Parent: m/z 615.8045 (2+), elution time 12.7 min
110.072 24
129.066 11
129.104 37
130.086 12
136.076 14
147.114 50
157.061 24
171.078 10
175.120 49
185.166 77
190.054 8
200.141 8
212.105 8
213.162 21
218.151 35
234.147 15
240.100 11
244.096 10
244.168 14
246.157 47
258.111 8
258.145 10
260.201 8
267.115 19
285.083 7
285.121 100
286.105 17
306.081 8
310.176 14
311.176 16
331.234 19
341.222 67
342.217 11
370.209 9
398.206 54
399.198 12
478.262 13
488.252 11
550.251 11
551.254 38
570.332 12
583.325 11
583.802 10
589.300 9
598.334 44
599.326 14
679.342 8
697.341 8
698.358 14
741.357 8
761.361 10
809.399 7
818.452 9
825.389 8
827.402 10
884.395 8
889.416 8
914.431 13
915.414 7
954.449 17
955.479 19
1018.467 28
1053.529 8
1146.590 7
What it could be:
- IVEQD[Carbamidomethyl]TM[Oxidation]PPK, 75%
Precursor neutral mass: 1229.594 Da
Fragment annotation: 129.104 -> y1-H2O, 130.086 -> y1-NH3, 147.114 -> y1, 185.166 -> a2, 213.162 -> b2, 244.168 -> y2, 341.222 -> y3, 761.361 -> y6, 889.416 -> y7, 1018.467 -> y8, 1053.529 -> y9-CH4SO

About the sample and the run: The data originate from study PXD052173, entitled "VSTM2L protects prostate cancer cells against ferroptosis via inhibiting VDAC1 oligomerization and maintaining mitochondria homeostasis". Sample source (organism): Homo sapiens. The study asks how VSTM2L regulates ferroptosis in prostate cancer cells through VDAC1. Flag-tagged VDAC1 or VSTM2L was immunoprecipitated from overexpressing LNCaP cells and co-precipitated proteins were identified by mass spectrometry. Sample conditions: strain: LNCaP; material: cells; health: prostate cancer; genotype: overexpression of 3xFlag-VSTM2L; treatment: anti-Flag pull-down of VSTM2L; extract: anti-Flag immunoprecipitate, gel bands. Proteins were cut into peptides with trypsin. The peptide ions were fragmented by HCD; the mass spectrometer was Q Exactive HF.